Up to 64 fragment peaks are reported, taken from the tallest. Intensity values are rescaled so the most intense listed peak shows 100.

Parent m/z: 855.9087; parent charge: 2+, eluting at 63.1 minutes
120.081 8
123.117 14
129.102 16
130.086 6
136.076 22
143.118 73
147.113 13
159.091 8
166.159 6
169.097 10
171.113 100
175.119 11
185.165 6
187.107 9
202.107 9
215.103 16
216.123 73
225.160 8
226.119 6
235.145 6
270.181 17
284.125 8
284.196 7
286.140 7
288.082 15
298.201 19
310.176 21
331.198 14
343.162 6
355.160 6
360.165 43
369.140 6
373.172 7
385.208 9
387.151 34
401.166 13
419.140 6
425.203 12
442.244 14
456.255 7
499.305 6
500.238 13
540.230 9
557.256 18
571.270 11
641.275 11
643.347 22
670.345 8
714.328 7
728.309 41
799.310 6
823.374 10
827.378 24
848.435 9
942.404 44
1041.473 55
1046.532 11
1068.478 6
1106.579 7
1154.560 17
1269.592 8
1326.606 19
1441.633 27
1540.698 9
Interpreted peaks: 147.113 (y1), 310.176 (y2), 425.203 (y3), 540.230 (y4), 641.275 (y5), 728.309 (y6), 827.378 (y7), 942.404 (y8), 1041.473 (y9), 1154.560 (y10), 1269.592 (y11), 1326.606 (y12), 1441.633 (y13), 1540.698 (y14), 171.113 (b2), 270.181 (b3), 385.208 (b4), 557.256 (b6), 670.345 (b7), 129.102 (y1-H2O), 130.086 (y1-NH3), 143.118 (a2), 169.097 (VS-H2O internal), 187.107 (VS internal), 215.103 (VD internal), 286.140 (GDI internal), 288.082 (DGD internal), 387.151 (VDGD internal), 401.166 (DGDI internal), 419.140 (STDD internal), 136.076 (immonium Y)
Best match: AVVDGDIVDVSTDDYK [near certain]
Modifications: none | Formula: C73H115N17O30 | Share of listed intensity explained: 63% | Protein: thioredoxin-dependent peroxiredoxin (PRX2, D7G6K3) | Position in protein: 87-102 | Taxon: Ectocarpus siliculosus | Observed mass: 1709.803 Da | Residues whose order the peaks leave open: A1-V2

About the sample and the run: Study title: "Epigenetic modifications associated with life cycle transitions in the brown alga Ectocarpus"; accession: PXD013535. The material is from Ectocarpus siliculosus. Proteins were proteolysed with trypsin. The peptide ions were fragmented by HCD; the mass spectrometer was Q Exactive HF-X.